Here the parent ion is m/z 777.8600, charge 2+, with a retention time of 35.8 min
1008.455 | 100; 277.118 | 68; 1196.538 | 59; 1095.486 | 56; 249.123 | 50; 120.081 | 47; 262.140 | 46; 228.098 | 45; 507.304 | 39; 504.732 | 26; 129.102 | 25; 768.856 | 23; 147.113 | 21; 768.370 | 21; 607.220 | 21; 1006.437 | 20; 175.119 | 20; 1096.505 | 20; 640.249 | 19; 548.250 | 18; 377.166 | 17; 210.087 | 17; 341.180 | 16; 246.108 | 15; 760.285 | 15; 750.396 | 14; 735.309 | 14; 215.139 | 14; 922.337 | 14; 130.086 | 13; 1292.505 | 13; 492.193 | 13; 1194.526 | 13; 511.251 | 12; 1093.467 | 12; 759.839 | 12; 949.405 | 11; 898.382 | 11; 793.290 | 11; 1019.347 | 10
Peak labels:
1008.455,y8
1196.538,y10
1095.486,y9
120.081,imm F
228.098,b3-H2O
507.304,y4
504.732,y8²⁺
768.856,precursor-H2O²⁺
175.119,y1
548.250,y9²⁺
341.180,b4-H2O
246.108,b3
215.139,internal-TL
Best match: GSTLTSPC(cam)Q(deam)DFGKR, probability 90%
Modifications: carbamidomethylation on C8 and deamidation on Q9
Chemical formula: C64H103N19O24S
Theoretical neutral mass: 1553.7144 Da
Error: -5.8 ppm
Protein's organism: Homo sapiens
Order taken from the database: G1-T3, P7-D10, F11-K13

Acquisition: The biological source of the sample is Homo sapiens. Digest: trypsin. Fragmentation = HCD.